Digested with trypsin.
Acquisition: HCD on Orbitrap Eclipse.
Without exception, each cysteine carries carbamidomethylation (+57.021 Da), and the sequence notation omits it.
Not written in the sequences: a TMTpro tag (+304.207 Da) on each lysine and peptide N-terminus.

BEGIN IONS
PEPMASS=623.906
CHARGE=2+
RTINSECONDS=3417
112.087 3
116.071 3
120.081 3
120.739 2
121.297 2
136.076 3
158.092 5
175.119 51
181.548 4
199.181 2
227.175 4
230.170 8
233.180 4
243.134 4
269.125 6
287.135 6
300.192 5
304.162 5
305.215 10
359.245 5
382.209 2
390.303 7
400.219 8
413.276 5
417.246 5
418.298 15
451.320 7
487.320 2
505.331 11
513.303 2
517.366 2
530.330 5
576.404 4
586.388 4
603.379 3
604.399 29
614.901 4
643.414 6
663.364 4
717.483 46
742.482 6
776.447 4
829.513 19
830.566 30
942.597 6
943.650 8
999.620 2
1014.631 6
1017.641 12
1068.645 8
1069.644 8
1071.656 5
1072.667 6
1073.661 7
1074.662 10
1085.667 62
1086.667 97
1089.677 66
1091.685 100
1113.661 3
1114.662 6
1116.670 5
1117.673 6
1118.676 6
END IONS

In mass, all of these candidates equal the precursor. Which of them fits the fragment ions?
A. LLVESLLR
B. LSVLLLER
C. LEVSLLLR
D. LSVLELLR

Candidate B. Matched b and y ions by option: 3 for A, 13 for B, 3 for C and 9 for D.

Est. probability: 99%
Fragment ions: 175.119 -> y1+; 304.162 -> y2+; 417.246 -> y3+; 530.330 -> y4+; 643.414 -> y5+; 742.482 -> y6+; 829.513 -> y7+; 418.298 -> b1+; 505.331 -> b2+; 604.399 -> b3+; 717.483 -> b4+; 830.566 -> b5+; 943.650 -> b6+; 158.092 -> y1-NH3+; 287.135 -> y2-NH3+; 400.219 -> y3-NH3+; 513.303 -> y4-NH3+; 487.320 -> b2-H2O+; 586.388 -> b3-H2O+; 390.303 -> a1+; 576.404 -> a3+; 614.901 -> prec-H2O++; 300.192 -> internal-SVL; 413.276 -> internal-SVLL; 112.087 -> immonium R-NH3; 305.215 -> intact tag